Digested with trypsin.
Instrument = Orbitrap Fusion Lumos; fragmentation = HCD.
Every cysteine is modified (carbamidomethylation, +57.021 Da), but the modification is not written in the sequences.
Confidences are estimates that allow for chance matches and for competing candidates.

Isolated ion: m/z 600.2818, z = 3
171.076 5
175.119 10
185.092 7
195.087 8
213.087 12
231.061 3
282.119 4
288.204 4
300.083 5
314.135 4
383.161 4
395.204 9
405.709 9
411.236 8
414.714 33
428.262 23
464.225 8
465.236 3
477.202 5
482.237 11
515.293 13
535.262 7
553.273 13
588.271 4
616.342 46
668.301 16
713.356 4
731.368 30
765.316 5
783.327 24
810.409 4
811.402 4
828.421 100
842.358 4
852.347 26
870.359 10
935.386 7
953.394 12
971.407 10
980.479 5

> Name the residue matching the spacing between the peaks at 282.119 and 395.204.
The gap comes to 113.085. The residue that fits is leucine or isoleucine (L/I), residue mass 113.084.

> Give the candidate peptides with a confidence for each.
1. HGSLSADDSTPDTSPGVR	99%

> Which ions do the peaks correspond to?
175.119 is y1, 185.092 is int. SP, 195.087 is b2, 213.087 is int. PD, 231.061 is int. DD, 282.119 is b3, 314.135 is int. TPD, 383.161 is b8-H2O^2+, 395.204 is b4, 405.709 is y8-H2O^2+, 411.236 is y4-NH3, 414.714 is y8^2+, 428.262 is y4, 464.225 is b5-H2O, 465.236 is y9^2+, 477.202 is b10-H2O^2+, 482.237 is b5, 515.293 is y5, 535.262 is b6-H2O, 553.273 is b6, 616.342 is y6, 668.301 is b7, 713.356 is y7-H2O, 731.368 is y7, 765.316 is b8-H2O, 783.327 is b8, 810.409 is y8-H2O, 811.402 is y8-NH3, 828.421 is y8, 842.358 is a9, 852.347 is b9-H2O, 870.359 is b9, 953.394 is b10-H2O, 971.407 is b10

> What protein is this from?
C2 calcium-dependent domain-containing protein 4C (C2cd4c, Q5HZI2), residues 257 to 274.

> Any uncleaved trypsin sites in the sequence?
Zero.